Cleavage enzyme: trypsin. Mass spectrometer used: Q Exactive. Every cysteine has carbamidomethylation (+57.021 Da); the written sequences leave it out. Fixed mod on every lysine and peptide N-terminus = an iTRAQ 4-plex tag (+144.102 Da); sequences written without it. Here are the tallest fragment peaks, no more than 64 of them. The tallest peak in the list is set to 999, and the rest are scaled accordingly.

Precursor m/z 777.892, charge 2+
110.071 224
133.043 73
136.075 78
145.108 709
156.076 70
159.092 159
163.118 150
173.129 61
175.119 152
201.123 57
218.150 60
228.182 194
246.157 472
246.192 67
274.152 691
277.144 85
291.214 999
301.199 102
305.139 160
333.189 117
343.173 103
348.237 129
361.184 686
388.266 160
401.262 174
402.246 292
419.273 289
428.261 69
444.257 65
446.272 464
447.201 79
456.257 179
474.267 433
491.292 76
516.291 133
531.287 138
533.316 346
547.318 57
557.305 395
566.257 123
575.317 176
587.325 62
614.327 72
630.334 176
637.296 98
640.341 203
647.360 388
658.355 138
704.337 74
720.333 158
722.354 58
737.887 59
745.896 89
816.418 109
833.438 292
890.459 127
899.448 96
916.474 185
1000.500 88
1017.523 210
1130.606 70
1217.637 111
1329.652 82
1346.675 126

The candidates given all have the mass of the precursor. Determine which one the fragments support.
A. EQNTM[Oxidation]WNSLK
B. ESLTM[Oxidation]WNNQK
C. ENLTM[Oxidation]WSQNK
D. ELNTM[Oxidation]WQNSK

B: ESLTM[Oxidation]WNNQK. How many b and y ions does each candidate match? 2 for A, 10 for B, 3 for C and 2 for D.

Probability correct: 99%
Interpreted peaks:
tag ion 145.11
imm. W 159.09
internal SL-CO 173.13
internal SL 201.12
a(1) 246.16
b(1) 274.15
y(1) 291.21
a(2) 333.19
b(2)-H2O 343.17
b(2) 361.18
y(2)-H2O 401.26
y(2)-NH3 402.25
y(2) 419.27
a(3) 446.27
b(3)-H2O 456.26
b(3) 474.27
y(3)-NH3 516.29
y(3) 533.32
a(4) 547.32
b(4)-H2O 557.31
b(4) 575.32
y(4)-NH3 630.33
y(4) 647.36
b(5)-CH4SO 658.36
b(5)-H2O 704.34
b(5) 722.35
p-CH4SO^2+ 745.90
y(5)-NH3 816.42
y(5) 833.44
y(6)-CH4SO 916.47
y(7)-CH4SO 1017.52
y(8)-CH4SO 1130.61
y(9)-CH4SO 1217.64